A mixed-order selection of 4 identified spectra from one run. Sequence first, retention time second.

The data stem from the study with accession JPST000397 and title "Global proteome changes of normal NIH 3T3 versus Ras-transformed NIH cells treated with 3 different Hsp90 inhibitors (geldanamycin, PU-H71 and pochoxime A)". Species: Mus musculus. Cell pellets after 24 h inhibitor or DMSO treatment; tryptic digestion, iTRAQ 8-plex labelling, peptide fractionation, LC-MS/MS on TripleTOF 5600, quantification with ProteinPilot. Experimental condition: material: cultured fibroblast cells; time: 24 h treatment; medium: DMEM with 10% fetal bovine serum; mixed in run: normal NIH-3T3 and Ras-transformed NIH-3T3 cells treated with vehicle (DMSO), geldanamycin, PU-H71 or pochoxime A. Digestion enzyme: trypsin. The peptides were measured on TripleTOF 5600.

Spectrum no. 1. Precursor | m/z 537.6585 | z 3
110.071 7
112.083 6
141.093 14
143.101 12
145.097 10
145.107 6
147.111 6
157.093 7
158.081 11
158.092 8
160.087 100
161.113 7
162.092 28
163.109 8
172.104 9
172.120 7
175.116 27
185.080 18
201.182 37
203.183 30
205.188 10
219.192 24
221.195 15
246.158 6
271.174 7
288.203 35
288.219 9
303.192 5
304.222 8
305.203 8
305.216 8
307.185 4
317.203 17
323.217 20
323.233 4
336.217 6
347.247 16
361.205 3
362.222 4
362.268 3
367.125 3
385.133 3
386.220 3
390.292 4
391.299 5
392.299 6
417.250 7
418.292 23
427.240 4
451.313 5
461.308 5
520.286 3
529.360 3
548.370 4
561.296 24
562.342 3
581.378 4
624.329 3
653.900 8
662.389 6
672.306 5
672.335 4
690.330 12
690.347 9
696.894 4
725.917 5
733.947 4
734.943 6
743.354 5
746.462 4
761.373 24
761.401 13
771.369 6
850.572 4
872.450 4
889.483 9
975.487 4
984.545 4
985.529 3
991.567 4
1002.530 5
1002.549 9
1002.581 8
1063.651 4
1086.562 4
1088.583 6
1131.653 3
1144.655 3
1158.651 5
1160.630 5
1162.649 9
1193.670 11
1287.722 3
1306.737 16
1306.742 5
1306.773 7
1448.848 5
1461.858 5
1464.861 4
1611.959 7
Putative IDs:
1) [iTRAQ8plex]-LK[iTRAQ8plex]AEGSEIR - 0.99
Fragment ions: y1-NH3 158.092, y1 175.116, y2-NH3 271.174, y2 288.203, a1 390.292, y3 417.250, b1 418.292, y5 561.296, b7 2+ 662.389, y6-H2O 672.335, y6 690.347, y7-H2O 743.354, y7 761.373, y8 1193.670, b7-NH3 1306.742
RT: 15.9 min

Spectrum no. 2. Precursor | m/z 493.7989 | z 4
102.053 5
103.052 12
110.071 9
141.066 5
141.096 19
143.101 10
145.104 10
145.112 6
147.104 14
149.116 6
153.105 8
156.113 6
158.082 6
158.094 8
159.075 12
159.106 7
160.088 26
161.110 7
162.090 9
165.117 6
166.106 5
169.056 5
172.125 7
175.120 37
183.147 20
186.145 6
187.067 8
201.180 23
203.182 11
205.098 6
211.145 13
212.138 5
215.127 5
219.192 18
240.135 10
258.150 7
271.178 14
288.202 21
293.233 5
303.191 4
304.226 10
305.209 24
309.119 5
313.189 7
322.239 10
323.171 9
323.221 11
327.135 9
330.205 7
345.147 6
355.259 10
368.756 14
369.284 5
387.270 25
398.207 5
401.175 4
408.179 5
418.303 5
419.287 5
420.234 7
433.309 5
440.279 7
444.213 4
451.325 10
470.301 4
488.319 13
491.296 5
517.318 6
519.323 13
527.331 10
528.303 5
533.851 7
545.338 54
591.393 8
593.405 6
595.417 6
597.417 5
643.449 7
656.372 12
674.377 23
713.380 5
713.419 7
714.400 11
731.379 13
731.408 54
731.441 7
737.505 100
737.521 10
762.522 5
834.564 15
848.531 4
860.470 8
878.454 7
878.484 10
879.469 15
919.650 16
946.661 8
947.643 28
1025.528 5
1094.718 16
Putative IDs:
1) [iTRAQ8plex]-K[iTRAQ8plex]PLFFGEGTVLR - 0.99
Fragment ions: immonium E 102.053, y1-NH3 158.094, y1 175.120, y2-NH3 271.178, y2 288.202, y3 387.270, y4-H2O 470.301, y4 488.319, y5-H2O 527.331, y5 545.338, y6-H2O 656.372, y6 674.377, y7 731.408, b1 737.521, b2 834.564, y8-H2O 860.470, y8 878.484, a3 919.650, b3 947.643, y9 1025.528, b4 1094.718
RT: 37.7 min

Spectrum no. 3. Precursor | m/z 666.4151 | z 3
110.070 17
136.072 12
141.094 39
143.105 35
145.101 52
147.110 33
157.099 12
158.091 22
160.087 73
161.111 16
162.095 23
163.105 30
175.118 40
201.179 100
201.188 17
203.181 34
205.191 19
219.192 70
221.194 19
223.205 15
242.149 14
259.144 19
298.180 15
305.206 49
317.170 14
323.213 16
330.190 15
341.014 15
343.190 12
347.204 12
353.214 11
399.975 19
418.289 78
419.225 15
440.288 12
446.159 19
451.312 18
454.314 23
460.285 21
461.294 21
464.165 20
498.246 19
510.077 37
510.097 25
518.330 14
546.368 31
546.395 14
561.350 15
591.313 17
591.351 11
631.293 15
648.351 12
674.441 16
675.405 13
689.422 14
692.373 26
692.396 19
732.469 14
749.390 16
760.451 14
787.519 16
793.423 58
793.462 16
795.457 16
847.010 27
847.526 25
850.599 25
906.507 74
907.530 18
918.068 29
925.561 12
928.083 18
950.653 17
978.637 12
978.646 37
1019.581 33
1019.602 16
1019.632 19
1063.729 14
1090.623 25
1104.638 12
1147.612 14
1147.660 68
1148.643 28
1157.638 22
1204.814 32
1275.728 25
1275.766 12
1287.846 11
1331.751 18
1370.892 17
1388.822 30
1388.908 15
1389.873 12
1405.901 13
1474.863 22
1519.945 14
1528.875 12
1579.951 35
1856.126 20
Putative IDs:
1) [iTRAQ8plex]-LK[iTRAQ8plex]GAILTTMLATR - 0.99
Fragment ions: y1-NH3 158.091, y1 175.118, int. GAI 242.149, y2-NH3 259.144, y3 347.204, b1 418.289, b3 2+ 454.314, y4 460.285, b5 2+ 546.368, y6 692.373, y7 793.423, b2 850.599, y8 906.507, a4 950.653, b4 978.646, y9 1019.602, y10 1090.623, y11 1147.660, b6 1204.814, b7-H2O 1287.846, b8-H2O 1388.908, b8-NH3 1389.873, b9-H2O 1519.945, y12 1579.951
RT: 46.3 min

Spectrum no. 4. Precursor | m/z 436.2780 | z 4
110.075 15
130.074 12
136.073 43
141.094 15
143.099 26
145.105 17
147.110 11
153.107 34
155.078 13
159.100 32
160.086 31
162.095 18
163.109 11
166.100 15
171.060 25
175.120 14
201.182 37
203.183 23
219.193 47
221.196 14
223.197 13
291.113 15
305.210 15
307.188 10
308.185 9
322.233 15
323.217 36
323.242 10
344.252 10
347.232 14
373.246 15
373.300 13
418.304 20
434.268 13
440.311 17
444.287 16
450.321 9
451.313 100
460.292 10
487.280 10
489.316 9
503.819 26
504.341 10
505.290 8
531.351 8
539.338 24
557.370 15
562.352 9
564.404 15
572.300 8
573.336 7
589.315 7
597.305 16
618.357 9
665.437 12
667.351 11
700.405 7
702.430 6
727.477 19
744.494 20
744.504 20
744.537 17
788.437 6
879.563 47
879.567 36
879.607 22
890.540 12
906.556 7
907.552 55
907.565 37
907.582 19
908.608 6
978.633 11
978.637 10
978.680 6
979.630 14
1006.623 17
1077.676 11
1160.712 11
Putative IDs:
1) [iTRAQ8plex]-RLLGYVATLK[iTRAQ8plex] - 0.90
Fragment ions: immonium Y 136.073, tag ion 305.210, y1 451.313, b6 2+ 503.819, b7 2+ 539.338, b2-NH3 557.370, y2 564.404, y3 665.437, b4-NH3 727.477, b4 744.504, a5 879.567, b5-NH3 890.540, b5 907.565, a6 978.637, b6 1006.623, b7 1077.676, b8-H2O 1160.712
RT: 37.9 min